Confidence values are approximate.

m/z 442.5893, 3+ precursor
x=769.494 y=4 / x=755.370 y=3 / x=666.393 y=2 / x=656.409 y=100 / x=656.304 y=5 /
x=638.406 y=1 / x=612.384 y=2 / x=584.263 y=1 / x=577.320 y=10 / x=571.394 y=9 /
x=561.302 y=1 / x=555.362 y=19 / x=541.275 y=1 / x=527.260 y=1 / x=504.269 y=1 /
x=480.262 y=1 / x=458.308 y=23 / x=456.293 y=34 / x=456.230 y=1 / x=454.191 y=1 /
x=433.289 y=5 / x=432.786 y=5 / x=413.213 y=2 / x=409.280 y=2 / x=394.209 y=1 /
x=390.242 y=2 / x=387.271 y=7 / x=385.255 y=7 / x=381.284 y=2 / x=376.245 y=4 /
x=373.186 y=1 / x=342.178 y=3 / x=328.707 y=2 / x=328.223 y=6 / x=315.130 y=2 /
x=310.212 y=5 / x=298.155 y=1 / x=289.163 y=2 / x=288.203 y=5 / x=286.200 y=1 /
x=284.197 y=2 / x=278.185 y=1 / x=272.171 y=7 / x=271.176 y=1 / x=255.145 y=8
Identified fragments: 288.203 [y2], 387.271 [y3], 458.308 [y4], 571.394 [y5], 286.200 [y5^2], 342.178 [b4], 413.213 [b5], 541.275 [b7], 656.304 [b8], 755.370 [b9], 271.176 [y2-NH3]
Possible sequences:
1. AAAQAGADVIAVIR (99%)
Molecular formula: C57H100N18O18 | Monoisotopic mass: 1324.7463 Da | Bond coverage: 8 of 13 | Neutral mass: 1324.746 Da | Residues the ladder does not order: A1-Q4, G6-A7, I13-R14

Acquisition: This one is from Myxococcus xanthus DK 1622. Experimental condition: strain: DK1622 background; material: cells. Cleaved with trypsin. Peptides were fragmented with HCD and the spectra were recorded on Orbitrap Exploris 480.